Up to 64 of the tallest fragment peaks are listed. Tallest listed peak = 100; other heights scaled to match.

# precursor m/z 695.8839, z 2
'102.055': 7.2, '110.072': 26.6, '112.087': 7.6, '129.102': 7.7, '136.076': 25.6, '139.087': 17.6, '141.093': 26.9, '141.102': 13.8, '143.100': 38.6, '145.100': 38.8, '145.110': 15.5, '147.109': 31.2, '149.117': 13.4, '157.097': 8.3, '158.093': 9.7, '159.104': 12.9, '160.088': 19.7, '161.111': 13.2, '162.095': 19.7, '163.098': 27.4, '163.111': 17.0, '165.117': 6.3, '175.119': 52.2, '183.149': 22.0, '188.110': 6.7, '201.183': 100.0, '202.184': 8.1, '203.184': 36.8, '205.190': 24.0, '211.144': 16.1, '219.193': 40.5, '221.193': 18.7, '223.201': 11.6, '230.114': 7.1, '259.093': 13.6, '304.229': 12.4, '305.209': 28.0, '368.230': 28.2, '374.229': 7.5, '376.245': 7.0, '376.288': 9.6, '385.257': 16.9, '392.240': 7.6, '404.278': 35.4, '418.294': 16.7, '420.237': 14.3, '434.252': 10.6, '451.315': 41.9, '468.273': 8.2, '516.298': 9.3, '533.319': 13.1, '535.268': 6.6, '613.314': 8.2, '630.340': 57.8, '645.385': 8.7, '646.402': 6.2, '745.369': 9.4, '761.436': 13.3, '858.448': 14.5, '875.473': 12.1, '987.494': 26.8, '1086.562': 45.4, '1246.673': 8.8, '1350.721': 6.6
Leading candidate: [iTRAQ8plex]-VELDNMPLR, probability 99%
Theoretical neutral mass: 1389.7593 Da
Precursor mass error: -4.3 ppm
Explained intensity: 31%
Bond coverage: 7 of 8
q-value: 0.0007
Protein's organism: Homo sapiens
Precursor neutral mass: 1389.753 Da
Order not shown by the fragments: P7-L8
Assigned peaks:
102.055 imm. E
112.087 imm. R-NH3
158.093 y1-NH3
175.119 y1
368.230 y3-NH3
376.288 a1
385.257 y3
404.278 b1
516.298 y4
533.319 b2
613.314 y5-NH3
630.340 y5
646.402 b3
745.369 y6
761.436 b4
858.448 y7
875.473 b5
987.494 y8
1086.562 b7-NH3

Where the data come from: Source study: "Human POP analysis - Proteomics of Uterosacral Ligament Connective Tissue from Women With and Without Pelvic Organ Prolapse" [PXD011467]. Material from Homo sapiens was analysed. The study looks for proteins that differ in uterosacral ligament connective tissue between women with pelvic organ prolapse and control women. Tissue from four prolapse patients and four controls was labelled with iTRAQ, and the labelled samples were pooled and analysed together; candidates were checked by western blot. Conditions of this sample: material: uterosacral ligament connective tissue. Proteolysis was carried out with trypsin. Instrument: Q Exactive.